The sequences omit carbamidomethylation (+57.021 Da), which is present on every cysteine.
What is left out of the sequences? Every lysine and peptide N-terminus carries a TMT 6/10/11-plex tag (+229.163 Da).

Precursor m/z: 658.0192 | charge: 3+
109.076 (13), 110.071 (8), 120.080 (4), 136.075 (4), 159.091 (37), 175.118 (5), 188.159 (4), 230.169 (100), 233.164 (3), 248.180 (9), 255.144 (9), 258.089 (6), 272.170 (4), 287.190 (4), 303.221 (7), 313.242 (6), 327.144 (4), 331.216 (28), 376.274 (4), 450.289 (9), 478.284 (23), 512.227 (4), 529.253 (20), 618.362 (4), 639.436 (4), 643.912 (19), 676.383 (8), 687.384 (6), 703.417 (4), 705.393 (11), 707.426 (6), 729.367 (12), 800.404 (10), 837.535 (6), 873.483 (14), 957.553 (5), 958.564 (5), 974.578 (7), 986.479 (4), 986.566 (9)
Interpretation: TLSSSPALWASIPCPR
Estimated confidence: 99%
Formula: C85[13C]4H143N22[15N]O25S | Calculated mass: 1971.0451 Da | Error: -4.7 ppm | Intensity explained: 65% | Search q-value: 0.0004 | Source protein: N-glycosylase/DNA lyase (Ogg1, O08760) | Protein's organism: Mus musculus | Neutral mass: 1971.036 Da
Annotation:
109.076 13 unknown
110.071 8 unknown
120.080 4 unknown
136.075 4 unknown
159.091 37 imm. W
175.118 5 y1+
188.159 4 unknown
230.169 100 whole tag
233.164 3 unknown
248.180 9 unknown
255.144 9 y2-NH3+
258.089 6 internal-PC
272.170 4 y2+
287.190 4 unknown
303.221 7 a1+
313.242 6 unknown
327.144 4 unknown
331.216 28 b1+
376.274 4 unknown
450.289 9 unknown
478.284 23 unknown
512.227 4 y4-NH3+
529.253 20 y4+
618.362 4 b4+
639.436 4 unknown
643.912 19 unknown
676.383 8 unknown
687.384 6 b5-H2O+
703.417 4 unknown
705.393 11 b5+
707.426 6 unknown
729.367 12 y6+
800.404 10 y7+
837.535 6 unknown
873.483 14 b7+
957.553 5 unknown
958.564 5 unknown
974.578 7 unknown
986.479 4 y8+
986.566 9 b8+

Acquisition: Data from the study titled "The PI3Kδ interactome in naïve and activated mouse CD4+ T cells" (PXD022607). Species sampled: Mus musculus. The sample: material: CD4+ T cell blasts; extract: streptavidin affinity purification; mixed: p110δ-AviTag vs control pull-down, unstimulated vs TCR-stimulated. Peptides were generated by digestion with trypsin. Acquisition details: instrument Q Exactive Plus, fragmentation HCD.